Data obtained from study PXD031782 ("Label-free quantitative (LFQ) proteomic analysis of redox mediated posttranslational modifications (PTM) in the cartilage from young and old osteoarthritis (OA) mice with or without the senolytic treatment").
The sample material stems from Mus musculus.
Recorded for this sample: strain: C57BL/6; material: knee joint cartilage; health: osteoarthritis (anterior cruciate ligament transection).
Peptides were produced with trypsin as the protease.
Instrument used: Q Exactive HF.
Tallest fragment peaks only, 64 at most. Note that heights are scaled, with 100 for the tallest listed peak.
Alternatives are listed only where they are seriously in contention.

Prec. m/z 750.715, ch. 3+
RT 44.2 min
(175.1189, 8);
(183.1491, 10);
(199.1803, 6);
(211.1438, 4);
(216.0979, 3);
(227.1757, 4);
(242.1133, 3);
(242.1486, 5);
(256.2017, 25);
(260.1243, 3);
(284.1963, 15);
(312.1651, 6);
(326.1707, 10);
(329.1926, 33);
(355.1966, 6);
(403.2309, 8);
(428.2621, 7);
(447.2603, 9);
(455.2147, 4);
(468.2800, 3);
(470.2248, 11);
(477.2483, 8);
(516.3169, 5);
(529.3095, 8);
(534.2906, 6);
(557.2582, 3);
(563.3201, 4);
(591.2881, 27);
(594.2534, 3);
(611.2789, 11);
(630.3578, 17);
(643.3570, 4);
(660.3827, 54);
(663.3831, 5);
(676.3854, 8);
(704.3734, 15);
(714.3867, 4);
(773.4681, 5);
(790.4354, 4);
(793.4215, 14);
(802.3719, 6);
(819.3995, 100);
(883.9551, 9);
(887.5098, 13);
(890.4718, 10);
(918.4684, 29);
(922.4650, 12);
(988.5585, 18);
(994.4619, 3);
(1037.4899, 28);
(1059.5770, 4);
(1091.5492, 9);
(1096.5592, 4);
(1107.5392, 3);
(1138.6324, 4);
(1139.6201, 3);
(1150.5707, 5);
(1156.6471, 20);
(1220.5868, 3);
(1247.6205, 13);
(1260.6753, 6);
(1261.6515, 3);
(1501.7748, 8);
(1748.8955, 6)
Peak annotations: 175.12 is y1+ +R, 329.19 is y3+ +PG, 428.26 is y4+ +V, 529.31 is y5+ +T, 630.36 is y6+ +T, 793.42 is y7+ +Y, 922.47 is y8+ +E, 1037.49 is y9+ +D, 1150.57 is y10+ +I, 1247.62 is y11+ +P, 284.20 is b2+ +(cam)-II, 447.26 is b3+ +Y, 534.29 is b4+ +S, 312.17 is y3-NH3+, 714.39 is b6-H2O+, 256.20 is a2+, 326.17 is internal-DPI, 355.20 is internal-PTVG, 455.21 is internal-PIDE, 470.22 is internal-PTVGD
Assignment: (cam)-IIYSPTVGDPIDEYTTVPGR
Probability correct: 0.70
Observed mass: 2249.123 Da